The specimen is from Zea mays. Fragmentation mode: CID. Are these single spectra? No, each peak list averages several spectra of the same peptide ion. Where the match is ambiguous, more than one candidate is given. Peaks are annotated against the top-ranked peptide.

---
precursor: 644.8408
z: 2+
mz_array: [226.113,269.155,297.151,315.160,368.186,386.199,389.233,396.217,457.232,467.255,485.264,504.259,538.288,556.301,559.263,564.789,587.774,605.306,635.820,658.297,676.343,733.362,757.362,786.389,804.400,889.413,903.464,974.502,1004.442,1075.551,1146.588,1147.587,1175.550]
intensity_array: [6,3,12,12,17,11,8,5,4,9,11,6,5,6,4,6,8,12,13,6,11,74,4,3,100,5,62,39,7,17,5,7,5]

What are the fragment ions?
297.151 = b4-H2O | 315.160 = b4 | 368.186 = b5-H2O | 386.199 = b5 | 389.233 = y3 | 467.255 = b6-H2O | 485.264 = b6 | 504.259 = y4 | 556.301 = b7 | 564.789 = y12-H2O²⁺ | 605.306 = y5 | 635.820 = prec-H2O²⁺ | 676.343 = y6 | 733.362 = y7 | 786.389 = y8-H2O | 804.400 = y8 | 903.464 = y9 | 974.502 = y10 | 1075.551 = y11 | 1146.588 = y12

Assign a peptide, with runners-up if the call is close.
AAATAVAGATDLEK
Estimated confidence: firm

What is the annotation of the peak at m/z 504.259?
m/z 504.259: y4, the last 4 residues (DLEK), charge 1+.

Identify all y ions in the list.
y3, y4, y5, y6, y7, y8, y9, y10, y11 and y12.

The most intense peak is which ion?
The ion observed at m/z 804.400 is y8. It represents the last 8 residues (AGATDLEK), charge 1+.

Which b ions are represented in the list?
b4, b5, b6 and b7.